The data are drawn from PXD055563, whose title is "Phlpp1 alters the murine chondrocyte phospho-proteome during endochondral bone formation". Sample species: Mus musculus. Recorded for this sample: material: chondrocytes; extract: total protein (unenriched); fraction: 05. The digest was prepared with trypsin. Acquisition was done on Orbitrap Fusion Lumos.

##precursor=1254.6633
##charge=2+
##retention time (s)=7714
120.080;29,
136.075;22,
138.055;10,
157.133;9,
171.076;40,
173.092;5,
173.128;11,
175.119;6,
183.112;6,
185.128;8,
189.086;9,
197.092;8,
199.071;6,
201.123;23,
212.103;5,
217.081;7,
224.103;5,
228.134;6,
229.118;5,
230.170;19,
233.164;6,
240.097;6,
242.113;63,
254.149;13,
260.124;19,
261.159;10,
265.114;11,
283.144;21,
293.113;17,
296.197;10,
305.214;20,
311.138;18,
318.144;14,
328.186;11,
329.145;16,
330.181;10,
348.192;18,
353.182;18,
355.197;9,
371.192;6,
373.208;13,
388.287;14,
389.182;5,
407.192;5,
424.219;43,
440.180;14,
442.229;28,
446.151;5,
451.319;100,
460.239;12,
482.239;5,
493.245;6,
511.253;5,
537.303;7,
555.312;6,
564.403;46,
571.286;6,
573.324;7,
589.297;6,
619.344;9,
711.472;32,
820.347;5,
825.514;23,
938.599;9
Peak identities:
m/z 451.319: y1
m/z 242.113: b3-H2O
m/z 564.403: y2
m/z 171.076: b2-H2O
m/z 711.472: y3
m/z 120.080: F immonium
m/z 442.229: b5-H2O
m/z 201.123: int. IS
m/z 825.514: y4
m/z 136.075: Y immonium
m/z 283.144: int. FY-CO
m/z 305.214: tag ion
m/z 260.124: b3
m/z 311.138: int. FY
m/z 348.192: int. SLF
m/z 293.113: int. YE
m/z 440.180: int. FYE
m/z 373.208: b4
m/z 460.239: b5
m/z 173.128: int. IS-CO
m/z 330.181: int. SLF-H2O
m/z 261.159: int. LF
m/z 157.133: int. AI-CO
m/z 938.599: y5
m/z 355.197: b4-H2O
m/z 189.086: b2
m/z 185.128: int. AI
m/z 573.324: b6
m/z 217.081: int. SE
m/z 228.134: int. LN
m/z 233.164: int. LF-CO
m/z 199.071: int. SE-H2O
m/z 555.312: b6-H2O
m/z 183.112: int. IS-H2O
m/z 511.253: int. SLFY
m/z 229.118: int. DL
m/z 446.151: int. SEND
m/z 173.092: int. TA
Assignment: STAISLFYELSENDLNFIK[TMTpro]
Assignment confidence: 0.98
Calculated monoisotopic mass: 2507.3120 Da | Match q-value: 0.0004 | From protein: Elongation factor 2 (Eef2, P58252) | Location: 72-90 | Measured neutral mass: 2507.312 Da | Residues the ladder does not order: S1-T2, F7-D14